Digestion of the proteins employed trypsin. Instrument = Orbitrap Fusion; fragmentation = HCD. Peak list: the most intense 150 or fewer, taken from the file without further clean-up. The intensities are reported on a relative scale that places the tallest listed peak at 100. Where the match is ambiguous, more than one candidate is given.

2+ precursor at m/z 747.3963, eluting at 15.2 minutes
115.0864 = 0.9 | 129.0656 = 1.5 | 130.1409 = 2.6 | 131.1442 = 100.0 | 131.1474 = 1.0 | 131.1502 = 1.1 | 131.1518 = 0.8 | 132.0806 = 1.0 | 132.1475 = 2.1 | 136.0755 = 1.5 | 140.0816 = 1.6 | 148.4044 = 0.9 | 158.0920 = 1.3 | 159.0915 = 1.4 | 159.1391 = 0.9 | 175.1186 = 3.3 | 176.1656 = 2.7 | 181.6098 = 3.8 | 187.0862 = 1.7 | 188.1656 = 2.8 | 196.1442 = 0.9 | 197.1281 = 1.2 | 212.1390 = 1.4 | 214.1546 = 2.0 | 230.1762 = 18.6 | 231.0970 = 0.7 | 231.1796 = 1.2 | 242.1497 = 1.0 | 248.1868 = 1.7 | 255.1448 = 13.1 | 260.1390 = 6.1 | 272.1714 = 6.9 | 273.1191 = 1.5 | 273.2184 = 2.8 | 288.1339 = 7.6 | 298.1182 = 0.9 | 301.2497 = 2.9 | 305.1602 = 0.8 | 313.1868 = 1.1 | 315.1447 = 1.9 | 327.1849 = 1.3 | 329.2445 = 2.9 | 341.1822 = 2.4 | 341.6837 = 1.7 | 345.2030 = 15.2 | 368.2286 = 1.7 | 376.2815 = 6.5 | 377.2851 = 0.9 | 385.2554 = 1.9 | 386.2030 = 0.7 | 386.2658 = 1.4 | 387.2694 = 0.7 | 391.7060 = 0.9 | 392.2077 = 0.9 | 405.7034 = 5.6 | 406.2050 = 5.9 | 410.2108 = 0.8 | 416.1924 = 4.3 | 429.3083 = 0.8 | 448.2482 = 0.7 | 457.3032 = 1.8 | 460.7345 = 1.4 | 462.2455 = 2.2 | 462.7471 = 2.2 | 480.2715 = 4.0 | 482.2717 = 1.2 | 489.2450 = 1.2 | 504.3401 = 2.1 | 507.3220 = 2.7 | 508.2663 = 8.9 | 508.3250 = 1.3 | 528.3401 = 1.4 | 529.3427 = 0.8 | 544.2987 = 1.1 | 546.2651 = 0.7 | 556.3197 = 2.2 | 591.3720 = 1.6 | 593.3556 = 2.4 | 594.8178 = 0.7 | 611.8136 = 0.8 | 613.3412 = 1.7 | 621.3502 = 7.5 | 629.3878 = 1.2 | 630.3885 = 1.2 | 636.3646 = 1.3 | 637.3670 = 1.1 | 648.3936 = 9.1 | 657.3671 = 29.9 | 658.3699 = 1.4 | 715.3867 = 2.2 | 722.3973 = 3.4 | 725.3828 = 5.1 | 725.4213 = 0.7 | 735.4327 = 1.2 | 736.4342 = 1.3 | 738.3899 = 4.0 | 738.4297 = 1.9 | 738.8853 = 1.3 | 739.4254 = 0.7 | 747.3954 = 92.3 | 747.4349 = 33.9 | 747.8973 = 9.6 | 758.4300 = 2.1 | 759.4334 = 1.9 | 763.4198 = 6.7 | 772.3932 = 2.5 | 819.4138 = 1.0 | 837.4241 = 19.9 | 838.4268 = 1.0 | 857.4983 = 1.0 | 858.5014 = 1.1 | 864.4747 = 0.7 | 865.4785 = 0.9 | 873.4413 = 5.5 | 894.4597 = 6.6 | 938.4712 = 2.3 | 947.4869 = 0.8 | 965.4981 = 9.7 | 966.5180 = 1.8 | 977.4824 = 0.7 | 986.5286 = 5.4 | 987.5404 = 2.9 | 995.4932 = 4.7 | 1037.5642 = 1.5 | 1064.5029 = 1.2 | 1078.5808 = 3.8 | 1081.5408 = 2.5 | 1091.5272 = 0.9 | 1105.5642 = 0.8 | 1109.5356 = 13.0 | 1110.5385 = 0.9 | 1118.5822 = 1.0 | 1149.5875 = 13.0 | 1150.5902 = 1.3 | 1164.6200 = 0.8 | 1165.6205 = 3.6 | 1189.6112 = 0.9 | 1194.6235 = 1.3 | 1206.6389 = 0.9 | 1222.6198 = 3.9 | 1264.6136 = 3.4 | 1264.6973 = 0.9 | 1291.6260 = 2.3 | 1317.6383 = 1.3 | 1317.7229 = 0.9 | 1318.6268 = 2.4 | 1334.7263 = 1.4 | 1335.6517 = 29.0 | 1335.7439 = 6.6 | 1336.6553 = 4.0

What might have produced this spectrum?
(tmt)-DYLTDTGNLPR 99%

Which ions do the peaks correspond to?
130.1409 (reporter) | 131.1442 (reporter) | 131.1474 (reporter) | 131.1502 (reporter) | 131.1518 (reporter) | 136.0755 (imm. Y) | 158.0920 (y1-NH3) | 175.1186 (y1) | 255.1448 (y2-NH3) | 272.1714 (y2) | 273.1191 (internal-TGN) | 345.2030 (b1) | 368.2286 (y3-NH3) | 385.2554 (y3) | 386.2030 (internal-TGNL) | 480.2715 (a2) | 482.2717 (y4-NH3) | 508.2663 (b2) | 556.3197 (y5) | 593.3556 (a3) | 621.3502 (b3) | 657.3671 (y6) | 658.3699 (y6 isotope) | 722.3973 (b4) | 738.3899 (precursor-H2O^2+) | 738.8853 (precursor-H2O^2+ isotope) | 747.3954 (precursor^2+) | 747.8973 (precursor^2+ isotope) | 772.3932 (y7) | 819.4138 (b5-H2O) | 837.4241 (b5) | 838.4268 (b5 isotope) | 873.4413 (y8) | 938.4712 (b6) | 977.4824 (b7-H2O) | 986.5286 (y9) | 987.5404 (y9 isotope) | 995.4932 (b7) | 1081.5408 (a8) | 1091.5272 (b8-H2O) | 1109.5356 (b8) | 1110.5385 (b8 isotope) | 1149.5875 (y10) | 1150.5902 (y10 isotope) | 1194.6235 (a9) | 1222.6198 (b9)

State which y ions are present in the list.
y1, y2, y3, y5, y6, y7, y8, y9 and y10.

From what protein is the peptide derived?
Bacterial non-heme ferritin (ftnA, P0A9A0), residues 59 to 69.

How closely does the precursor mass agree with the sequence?
The computed m/z is 747.3935; the error is therefore +3.7 ppm.